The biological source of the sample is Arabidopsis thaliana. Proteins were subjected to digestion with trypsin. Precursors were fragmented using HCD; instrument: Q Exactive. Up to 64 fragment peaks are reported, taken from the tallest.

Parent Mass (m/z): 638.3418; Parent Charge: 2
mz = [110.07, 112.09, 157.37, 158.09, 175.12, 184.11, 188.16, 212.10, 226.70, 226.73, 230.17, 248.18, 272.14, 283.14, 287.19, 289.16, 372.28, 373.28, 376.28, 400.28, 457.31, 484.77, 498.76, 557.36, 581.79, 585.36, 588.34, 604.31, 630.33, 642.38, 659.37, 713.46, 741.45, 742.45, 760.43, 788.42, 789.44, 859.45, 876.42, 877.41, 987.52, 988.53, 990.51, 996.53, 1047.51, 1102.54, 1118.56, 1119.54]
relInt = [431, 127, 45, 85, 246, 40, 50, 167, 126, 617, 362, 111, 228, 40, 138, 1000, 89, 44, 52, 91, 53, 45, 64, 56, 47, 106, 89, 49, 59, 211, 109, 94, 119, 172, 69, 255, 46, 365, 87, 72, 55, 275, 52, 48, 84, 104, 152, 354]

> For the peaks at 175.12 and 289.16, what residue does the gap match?
The observed gap, 114.04, agrees with the residue mass of asparagine (N), 114.04.

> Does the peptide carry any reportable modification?
Yes. The peptide carries the following: a TMT 6/10/11-plex tag on the N-terminus.

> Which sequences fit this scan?
(tmt)-GLGQGVMDNR
Estimated confidence: 0.99

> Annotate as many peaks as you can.
175.12,y1
289.16,y2
876.42,y8
287.19,b1
400.28,b2
457.31,b3
585.36,b4
642.38,b5
741.45,b6
987.52,b8
158.09,y1-NH3
272.14,y2-NH3
372.28,a2
557.36,a4
713.46,a6
112.09,immonium R-NH3
230.17,intact tag
373.28,a2 isotope

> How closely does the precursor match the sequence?
The calculated m/z is 638.3375, so the error is +6.8 ppm.

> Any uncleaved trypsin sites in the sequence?
Count: 0.

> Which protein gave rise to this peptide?
Alpha-mannosidase 2 (GMII, Q9LFR0), residues 969 to 978 (shared; other genes: 4).

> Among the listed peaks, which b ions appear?
b1, b2, b3, b4, b5, b6 and b8.